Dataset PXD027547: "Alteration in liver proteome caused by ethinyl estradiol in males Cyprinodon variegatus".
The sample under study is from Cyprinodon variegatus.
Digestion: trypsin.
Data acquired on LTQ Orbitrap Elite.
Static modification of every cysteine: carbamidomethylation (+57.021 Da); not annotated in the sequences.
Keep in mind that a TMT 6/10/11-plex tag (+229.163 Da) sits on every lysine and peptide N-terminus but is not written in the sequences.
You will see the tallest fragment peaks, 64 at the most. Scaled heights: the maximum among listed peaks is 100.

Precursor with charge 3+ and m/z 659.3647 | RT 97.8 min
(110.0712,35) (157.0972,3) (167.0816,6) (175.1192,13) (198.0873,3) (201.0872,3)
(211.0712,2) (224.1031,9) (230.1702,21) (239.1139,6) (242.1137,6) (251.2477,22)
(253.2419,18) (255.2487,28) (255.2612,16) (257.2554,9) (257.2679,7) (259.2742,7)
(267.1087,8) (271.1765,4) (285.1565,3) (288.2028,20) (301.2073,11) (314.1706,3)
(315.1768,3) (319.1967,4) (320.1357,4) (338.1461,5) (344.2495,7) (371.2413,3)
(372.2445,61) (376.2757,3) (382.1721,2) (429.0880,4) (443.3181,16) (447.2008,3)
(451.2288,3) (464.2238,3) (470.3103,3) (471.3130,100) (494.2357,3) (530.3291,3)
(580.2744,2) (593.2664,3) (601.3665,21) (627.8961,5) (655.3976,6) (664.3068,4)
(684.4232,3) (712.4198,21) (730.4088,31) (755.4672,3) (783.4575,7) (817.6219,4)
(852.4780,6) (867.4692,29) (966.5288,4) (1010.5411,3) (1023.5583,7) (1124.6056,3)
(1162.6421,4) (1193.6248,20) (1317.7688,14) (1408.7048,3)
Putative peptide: AAVPSGAS(-h2o)TGVHEALELR
ID confidence: 0.85
Formula: C83[13C]4H143N24[15N]O27
Precursor error: +1.7 ppm
Cleavages seen: 15 of 17
Annotation:
  110.0712 immonium H
  157.0972 internal-GV
  175.1192 y1
  198.0873 internal-GAS(-h2o)
  201.0872 internal-EA
  224.1031 internal-PSG-H2O
  230.1702 whole tag
  239.1139 internal-HE-CO
  242.1137 internal-PSG
  267.1087 internal-HE
  271.1765 y2-NH3
  288.2028 y2
  301.2073 b1
  314.1706 internal-EAL
  320.1357 internal-HEA-H2O
  338.1461 internal-HEA
  344.2495 a2
  372.2445 b2
  382.1721 internal-PSGAS(-h2o)
  443.3181 a3
  451.2288 internal-HEAL
  471.3130 b3
  530.3291 y4
  601.3665 y5
  655.3976 b5
  684.4232 a6
  712.4198 b6
  730.4088 y6
  783.4575 b7
  852.4780 b8
  867.4692 y7
  966.5288 y8
  1010.5411 b10
  1023.5583 y9
  1124.6056 y10
  1193.6248 y11